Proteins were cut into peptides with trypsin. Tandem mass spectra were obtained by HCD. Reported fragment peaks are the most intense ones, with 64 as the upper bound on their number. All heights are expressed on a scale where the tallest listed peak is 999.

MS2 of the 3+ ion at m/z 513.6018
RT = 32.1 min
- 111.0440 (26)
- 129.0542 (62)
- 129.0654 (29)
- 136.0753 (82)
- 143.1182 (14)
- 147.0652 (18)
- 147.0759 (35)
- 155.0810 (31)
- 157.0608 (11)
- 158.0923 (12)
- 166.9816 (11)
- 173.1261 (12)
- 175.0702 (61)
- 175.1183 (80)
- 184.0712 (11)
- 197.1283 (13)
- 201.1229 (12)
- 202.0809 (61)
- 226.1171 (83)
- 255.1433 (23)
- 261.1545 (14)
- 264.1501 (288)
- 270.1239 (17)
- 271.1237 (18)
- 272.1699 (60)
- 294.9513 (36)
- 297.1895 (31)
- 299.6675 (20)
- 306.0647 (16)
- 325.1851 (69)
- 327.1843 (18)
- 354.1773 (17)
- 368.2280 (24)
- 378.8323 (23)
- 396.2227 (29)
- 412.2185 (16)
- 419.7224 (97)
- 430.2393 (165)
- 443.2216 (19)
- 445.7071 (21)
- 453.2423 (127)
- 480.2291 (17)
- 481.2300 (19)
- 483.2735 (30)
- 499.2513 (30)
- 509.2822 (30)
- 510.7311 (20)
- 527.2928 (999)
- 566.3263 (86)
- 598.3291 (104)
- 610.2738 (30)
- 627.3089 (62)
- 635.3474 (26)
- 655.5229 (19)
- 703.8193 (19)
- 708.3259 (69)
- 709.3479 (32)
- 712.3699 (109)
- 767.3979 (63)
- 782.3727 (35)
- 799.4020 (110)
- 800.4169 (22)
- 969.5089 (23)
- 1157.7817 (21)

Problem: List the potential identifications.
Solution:
1. SSPGAVAGLSNAPGTPR 99%

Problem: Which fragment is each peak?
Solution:
  527.2928 y5
  264.1501 y5²⁺
  430.2393 y4
  453.2423 int PGAVAG
  799.4020 y8
  712.3699 y7
  598.3291 y6
  226.1171 int PGA
  175.1183 y1
  325.1851 int PGAV
  627.3089 b8
  175.0702 b2
  202.0809 int SN
  272.1699 y2
  782.3727 y8-NH3
  147.0759 a2
  155.0810 int PG
  499.2513 b6
  509.2822 y5-H2O
  396.2227 int PGAVA
  129.0654 int GA
  969.5089 y10
  255.1433 y2-NH3
  299.6675 y6²⁺
  173.1261 int LS-CO
  158.0923 y1-NH3
  201.1229 int LS
  184.0712 int SN-H2O
  157.0608 b2-H2O